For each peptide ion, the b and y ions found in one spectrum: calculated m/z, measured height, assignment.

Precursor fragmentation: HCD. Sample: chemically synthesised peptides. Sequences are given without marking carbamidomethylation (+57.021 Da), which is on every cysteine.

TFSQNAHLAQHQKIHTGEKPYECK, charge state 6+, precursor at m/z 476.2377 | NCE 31
  pic 147.113 intensité 52 "y1"
  pic 249.123 intensité 13 "b2"
  pic 307.143 intensité 74 "y2"
  pic 348.655 intensité 69 "y5^2+"
  pic 412.702 intensité 11 "y6^2+"
  pic 416.861 intensité 7 "y10^3+"
  pic 436.186 intensité 21 "y3"
  pic 455.222 intensité 7 "b12^3+"
  pic 497.254 intensité 7 "y12^3+"
  pic 505.734 intensité 18 "y8^2+"
  pic 539.940 intensité 6 "y13^3+"
  pic 556.258 intensité 30 "y9^2+"
  pic 585.626 intensité 16 "y14^3+"
  pic 599.249 intensité 27 "y4"
  pic 624.788 intensité 23 "y10^2+"
  pic 628.312 intensité 7 "y15^3+"
  pic 649.294 intensité 6 "b6"
  pic 651.992 intensité 11 "y16^3+"
  pic 681.330 intensité 16 "y11^2+"
  pic 689.686 intensité 20 "y17^3+"
  pic 696.302 intensité 100 "y5"
  pic 735.372 intensité 17 "y18^3+"
  pic 745.377 intensité 11 "y12^2+"
  pic 746.376 intensité 13 "b13^2+"
  pic 809.406 intensité 11 "y13^2+"
  pic 824.397 intensité 17 "y6"
  pic 877.936 intensité 6 "y14^2+"
  pic 1111.509 intensité 7 "y9"

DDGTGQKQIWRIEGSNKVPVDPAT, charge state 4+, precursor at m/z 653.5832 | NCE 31
  pic 120.066 intensité 66 "y1"
  pic 191.103 intensité 4 "y2"
  pic 231.061 intensité 11 "b2"
  pic 288.083 intensité 4 "b3"
  pic 288.155 intensité 19 "y3"
  pic 389.130 intensité 4 "b4"
  pic 403.182 intensité 2 "y4"
  pic 415.686 intensité 1 "b8^2+"
  pic 472.228 intensité 2 "b9^2+"
  pic 574.210 intensité 2 "b6"
  pic 599.304 intensité 5 "y6"
  pic 638.654 intensité 3 "b17^3+"
  pic 643.318 intensité 3 "b11^2+"
  pic 671.676 intensité 33 "b18^3+"
  pic 699.860 intensité 3 "b12^2+"
  pic 704.027 intensité 5 "b19^3+"
  pic 737.050 intensité 15 "b20^3+"
  pic 764.381 intensité 9 "b13^2+"
  pic 775.393 intensité 100 "b21^3+"
  pic 792.892 intensité 3 "b14^2+"
  pic 794.424 intensité 2 "y22^3+"
  pic 807.743 intensité 4 "b22^3+"
  pic 831.422 intensité 24 "b23^3+"
  pic 832.766 intensité 3 "y23^3+"
  pic 834.939 intensité 2 "y15^2+"
  pic 836.408 intensité 5 "b15^2+"
  pic 893.429 intensité 15 "b16^2+"
  pic 957.477 intensité 19 "b17^2+"
  pic 1007.011 intensité 21 "b18^2+"
  pic 1055.537 intensité 2 "b19^2+"
  pic 1162.585 intensité 2 "b21^2+"

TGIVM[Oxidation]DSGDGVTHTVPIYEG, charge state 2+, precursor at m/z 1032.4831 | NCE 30
  pic 159.076 intensité 6 "b2"
  pic 205.082 intensité 6 "y2"
  pic 272.160 intensité 66 "b3"
  pic 368.145 intensité 49 "y3"
  pic 371.229 intensité 18 "b4"
  pic 481.229 intensité 3 "y4"
  pic 518.264 intensité 7 "b5"
  pic 578.282 intensité 100 "y5"
  pic 633.291 intensité 6 "b6"
  pic 643.788 intensité 3 "b13^2+"
  pic 677.350 intensité 7 "y6"
  pic 694.312 intensité 12 "b14^2+"
  pic 720.323 intensité 4 "b7"
  pic 743.846 intensité 14 "b15^2+"
  pic 792.372 intensité 9 "b16^2+"
  pic 892.372 intensité 4 "b9"
  pic 915.457 intensité 7 "y8"
  pic 1016.505 intensité 5 "y9"
  pic 1048.462 intensité 3 "b11"
  pic 1149.509 intensité 3 "b12"
  pic 1172.595 intensité 7 "y11"
  pic 1286.568 intensité 6 "b13"
  pic 1344.643 intensité 8 "y13"
  pic 1387.616 intensité 14 "b14"
  pic 1431.675 intensité 11 "y14"
  pic 1486.684 intensité 33 "b15"
  pic 1546.702 intensité 10 "y15"
  pic 1693.737 intensité 7 "y16"
  pic 1696.821 intensité 3 "b17"

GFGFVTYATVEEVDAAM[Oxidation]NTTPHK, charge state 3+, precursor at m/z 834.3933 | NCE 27
  pic 147.113 intensité 4 "y1"
  pic 205.097 intensité 43 "b2"
  pic 262.119 intensité 57 "b3"
  pic 284.172 intensité 5 "y2"
  pic 381.224 intensité 29 "y3"
  pic 409.187 intensité 30 "b4"
  pic 422.703 intensité 2 "y7^2+"
  pic 458.221 intensité 3 "y8^2+"
  pic 482.272 intensité 14 "y4"
  pic 493.740 intensité 2 "y9^2+"
  pic 508.255 intensité 23 "b5"
  pic 551.253 intensité 3 "y10^2+"
  pic 583.320 intensité 6 "y5"
  pic 600.788 intensité 3 "y11^2+"
  pic 609.303 intensité 8 "b6"
  pic 665.309 intensité 5 "y12^2+"
  pic 697.363 intensité 10 "y6"
  pic 729.830 intensité 10 "y13^2+"
  pic 772.366 intensité 3 "b7"
  pic 779.364 intensité 8 "y14^2+"
  pic 829.888 intensité 25 "y15^2+"
  pic 843.404 intensité 3 "b8"
  pic 844.398 intensité 17 "y7"
  pic 865.407 intensité 40 "y16^2+"
  pic 915.435 intensité 26 "y8"
  pic 944.451 intensité 2 "b9"
  pic 946.938 intensité 44 "y17^2+"
  pic 986.472 intensité 22 "y9"
  pic 997.462 intensité 100 "y18^2+"
  pic 1046.996 intensité 63 "y19^2+"
  pic 1101.499 intensité 44 "y10"
  pic 1120.531 intensité 7 "y20^2+"
  pic 1149.041 intensité 27 "y21^2+"
  pic 1200.568 intensité 20 "y11"
  pic 1329.610 intensité 16 "y12"
  pic 1458.653 intensité 26 "y13"
  pic 1557.721 intensité 6 "y14"
  pic 1658.769 intensité 5 "y15"

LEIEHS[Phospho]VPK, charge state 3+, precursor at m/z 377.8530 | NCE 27
  pic 147.113 intensité 44 "y1"
  pic 243.134 intensité 47 "b2"
  pic 244.166 intensité 100 "y2"
  pic 324.149 intensité 20 "y5^2+"
  pic 343.234 intensité 11 "y3"
  pic 388.671 intensité 5 "y6^2+"
  pic 445.213 intensité 27 "y7^2+"
  pic 509.734 intensité 18 "y8^2+"
  pic 510.232 intensité 14 "y4"
  pic 647.291 intensité 7 "y5"
  pic 776.334 intensité 8 "y6"

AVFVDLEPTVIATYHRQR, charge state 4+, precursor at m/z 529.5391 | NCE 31
  pic 171.113 intensité 22 "b2"
  pic 175.119 intensité 7 "y1"
  pic 303.178 intensité 1 "y2"
  pic 318.181 intensité 7 "b3"
  pic 417.250 intensité 1 "b4"
  pic 430.728 intensité 3 "y6^2+"
  pic 447.918 intensité 27 "y11^3+"
  pic 466.246 intensité 18 "y7^2+"
  pic 522.789 intensité 33 "y8^2+"
  pic 532.277 intensité 7 "b5"
  pic 572.323 intensité 33 "y9^2+"
  pic 622.847 intensité 24 "y10^2+"
  pic 645.361 intensité 6 "b6"
  pic 671.373 intensité 100 "y11^2+"
  pic 735.894 intensité 12 "y12^2+"
  pic 759.401 intensité 1 "y5"
  pic 774.403 intensité 3 "b7"
  pic 792.436 intensité 10 "y13^2+"
  pic 849.950 intensité 36 "y14^2+"
  pic 899.484 intensité 4 "y15^2+"

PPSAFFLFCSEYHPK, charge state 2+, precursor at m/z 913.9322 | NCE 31
  pic 147.113 intensité 15 "y1"
  pic 195.113 intensité 5 "b2"
  pic 244.166 intensité 100 "y2"
  pic 282.145 intensité 21 "b3"
  pic 353.182 intensité 31 "b4"
  pic 381.224 intensité 26 "y3"
  pic 500.250 intensité 30 "b5"
  pic 544.288 intensité 19 "y4"
  pic 647.319 intensité 24 "b6"
  pic 673.330 intensité 4 "y5"
  pic 760.403 intensité 45 "b7"
  pic 792.353 intensité 29 "b13^2+"
  pic 865.406 intensité 28 "y14^2+"
  pic 907.471 intensité 17 "b8"
  pic 920.393 intensité 28 "y7"
  pic 1067.462 intensité 50 "y8"
  pic 1180.546 intensité 29 "y9"
  pic 1283.577 intensité 38 "b11"
  pic 1327.614 intensité 38 "y10"
  pic 1446.640 intensité 29 "b12"
  pic 1474.682 intensité 18 "y11"
  pic 1545.719 intensité 5 "y12"
  pic 1583.699 intensité 25 "b13"
  pic 1632.752 intensité 10 "y13"
  pic 1729.804 intensité 11 "y14"

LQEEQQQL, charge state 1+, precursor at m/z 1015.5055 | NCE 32
  pic 132.102 intensité 6 "y1"
  pic 242.150 intensité 100 "b2"
  pic 260.160 intensité 19 "y2"
  pic 371.193 intensité 79 "b3"
  pic 388.219 intensité 14 "y3"
  pic 500.235 intensité 48 "b4"
  pic 516.278 intensité 9 "y4"
  pic 628.294 intensité 42 "b5"
  pic 645.320 intensité 21 "y5"
  pic 756.352 intensité 36 "b6"
  pic 774.363 intensité 2 "y6"
  pic 884.411 intensité 14 "b7"

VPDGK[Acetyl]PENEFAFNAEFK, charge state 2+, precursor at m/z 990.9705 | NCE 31
  pic 147.113 intensité 6 "y1"
  pic 197.128 intensité 6 "b2"
  pic 294.181 intensité 22 "y2"
  pic 312.155 intensité 6 "b3"
  pic 369.177 intensité 4 "b4"
  pic 423.224 intensité 5 "y3"
  pic 440.214 intensité 63 "b8^2+"
  pic 494.261 intensité 10 "y4"
  pic 504.735 intensité 1 "b9^2+"
  pic 539.282 intensité 39 "b5"
  pic 578.269 intensité 3 "b10^2+"
  pic 608.304 intensité 15 "y5"
  pic 613.788 intensité 1 "b11^2+"
  pic 721.833 intensité 10 "y12^2+"
  pic 755.372 intensité 15 "y6"
  pic 779.862 intensité 5 "b14^2+"
  pic 806.886 intensité 4 "y13^2+"
  pic 826.409 intensité 13 "y7"
  pic 879.421 intensité 2 "b8"
  pic 941.436 intensité 17 "y16^2+"
  pic 973.478 intensité 14 "y8"
  pic 1008.463 intensité 4 "b9"
  pic 1102.520 intensité 7 "y9"
  pic 1155.532 intensité 5 "b10"
  pic 1216.563 intensité 9 "y10"
  pic 1226.569 intensité 7 "b11"
  pic 1345.606 intensité 6 "y11"
  pic 1442.659 intensité 100 "y12"
  pic 1669.786 intensité 4 "y14"